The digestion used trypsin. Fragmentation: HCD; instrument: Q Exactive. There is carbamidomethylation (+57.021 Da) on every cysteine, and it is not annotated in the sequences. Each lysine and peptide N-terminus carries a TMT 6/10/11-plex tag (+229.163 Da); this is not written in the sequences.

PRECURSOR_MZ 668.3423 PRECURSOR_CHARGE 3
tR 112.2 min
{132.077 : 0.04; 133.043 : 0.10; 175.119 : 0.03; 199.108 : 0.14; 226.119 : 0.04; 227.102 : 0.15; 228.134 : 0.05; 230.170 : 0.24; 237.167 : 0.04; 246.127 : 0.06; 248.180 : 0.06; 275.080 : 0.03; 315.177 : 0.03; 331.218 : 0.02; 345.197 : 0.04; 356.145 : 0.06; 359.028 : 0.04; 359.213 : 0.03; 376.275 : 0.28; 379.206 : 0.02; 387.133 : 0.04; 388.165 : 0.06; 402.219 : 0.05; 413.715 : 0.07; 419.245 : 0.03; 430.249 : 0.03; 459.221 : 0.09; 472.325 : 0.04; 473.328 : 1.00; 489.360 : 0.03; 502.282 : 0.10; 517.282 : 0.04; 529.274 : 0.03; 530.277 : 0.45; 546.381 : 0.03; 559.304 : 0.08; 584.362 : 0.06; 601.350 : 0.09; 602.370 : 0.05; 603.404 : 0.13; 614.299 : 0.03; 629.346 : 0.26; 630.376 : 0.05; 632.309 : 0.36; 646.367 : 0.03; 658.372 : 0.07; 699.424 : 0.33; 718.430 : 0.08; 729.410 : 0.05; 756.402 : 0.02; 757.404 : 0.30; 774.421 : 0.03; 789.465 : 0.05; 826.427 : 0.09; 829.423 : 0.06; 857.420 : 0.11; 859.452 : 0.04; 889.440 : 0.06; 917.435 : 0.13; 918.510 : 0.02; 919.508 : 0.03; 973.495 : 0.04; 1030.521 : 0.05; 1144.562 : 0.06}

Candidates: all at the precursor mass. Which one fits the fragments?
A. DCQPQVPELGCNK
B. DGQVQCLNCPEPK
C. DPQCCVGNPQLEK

Result: B, DGQVQCLNCPEPK. How many b and y ions does each candidate match? 2 for A, 15 for B and 2 for C.

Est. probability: 0.99
Marked peaks:
imm(C(cam)): 133.043
PE-CO internal: 199.108
PE internal: 227.102
QV internal: 228.134
tag ion: 230.170
y2++: 237.167
NC internal: 275.080
b1: 345.197
y1: 376.275
CPE internal: 387.133
VQC internal: 388.165
b2: 402.219
y2: 473.328
a3: 502.282
b3: 530.277
y3-H2O: 584.362
a4: 601.350
y3: 602.370
b4: 629.346
y4: 699.424
a5: 729.410
b5: 757.404
y5: 859.452
a6: 889.440
b6: 917.435
y6: 973.495
b7: 1030.521
b8: 1144.562
Probable second peptide in the scan: EASDPQPEEADGGLK [z=3] - b2 430.249, y2 489.360, b3 517.282, y3 546.381, y4 603.404, b4 632.309, y5 718.430, y6 789.465, b6 857.420, y7 918.510